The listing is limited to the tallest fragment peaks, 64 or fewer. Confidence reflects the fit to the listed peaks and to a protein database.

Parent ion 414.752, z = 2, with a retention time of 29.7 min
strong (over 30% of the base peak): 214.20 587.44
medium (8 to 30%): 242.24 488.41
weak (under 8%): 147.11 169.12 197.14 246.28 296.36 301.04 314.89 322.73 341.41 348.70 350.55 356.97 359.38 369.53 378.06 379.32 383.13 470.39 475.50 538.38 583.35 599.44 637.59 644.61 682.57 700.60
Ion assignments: 587.44 y5, 214.20 a2, 242.24 b2, 700.60 y6, 583.35 b5, 359.38 y3, 341.41 y3-H2O, 470.39 b4, 246.28 y2
Call: (cam)-ALEVLVK [more likely than not, 75%]
Observed mass: 827.489 Da

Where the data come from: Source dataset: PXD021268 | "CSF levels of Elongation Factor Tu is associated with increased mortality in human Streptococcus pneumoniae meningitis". Sample origin: Homo sapiens. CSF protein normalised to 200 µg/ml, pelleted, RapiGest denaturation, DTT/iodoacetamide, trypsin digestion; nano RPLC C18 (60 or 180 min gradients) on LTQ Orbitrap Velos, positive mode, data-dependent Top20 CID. The sample: material: cerebrospinal fluid; clinical group: pneumococcal meningitis; time: hospital admission, before antibiotics. Peptides were produced with trypsin as the protease. Fragment ions were generated by CID. The fragment scans are low resolution (about ±0.5 m/z).